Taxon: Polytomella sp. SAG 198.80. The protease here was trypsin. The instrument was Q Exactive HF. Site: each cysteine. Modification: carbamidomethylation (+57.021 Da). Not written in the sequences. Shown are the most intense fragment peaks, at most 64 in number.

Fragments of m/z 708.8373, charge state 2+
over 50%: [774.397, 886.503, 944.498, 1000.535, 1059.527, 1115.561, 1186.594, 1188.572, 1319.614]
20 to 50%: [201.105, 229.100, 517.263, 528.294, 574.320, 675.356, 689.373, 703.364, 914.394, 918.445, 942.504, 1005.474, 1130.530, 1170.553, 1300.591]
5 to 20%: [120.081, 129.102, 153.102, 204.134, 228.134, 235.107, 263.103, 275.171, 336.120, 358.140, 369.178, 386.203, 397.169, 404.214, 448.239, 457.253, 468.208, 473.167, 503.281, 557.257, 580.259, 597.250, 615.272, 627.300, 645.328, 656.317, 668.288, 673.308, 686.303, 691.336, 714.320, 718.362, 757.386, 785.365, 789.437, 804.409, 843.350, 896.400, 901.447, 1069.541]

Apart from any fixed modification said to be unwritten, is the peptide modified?
No.

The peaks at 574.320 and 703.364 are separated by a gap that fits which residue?
The residue matching the gap of 129.044 is glutamate (E), residue mass 129.043.

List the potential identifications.
PMEDGLAEAVEAGK
Probability: 99%

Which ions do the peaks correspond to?
204.13: y2, 275.17: y3, 404.21: y4, 503.28: y5, 574.32: y6, 703.36: y7, 774.40: y8, 944.50: y10, 1059.53: y11, 1188.57: y12, 1319.61: y13, 229.10: b2, 358.14: b3, 473.17: b4, 714.32: b7, 843.35: b8, 914.39: b9, 129.10: y1-H2O, 386.20: y4-H2O, 1170.55: y12-H2O, 201.11: a2

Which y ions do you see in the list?
y2, y3, y4, y5, y6, y7, y8, y10, y11, y12 and y13.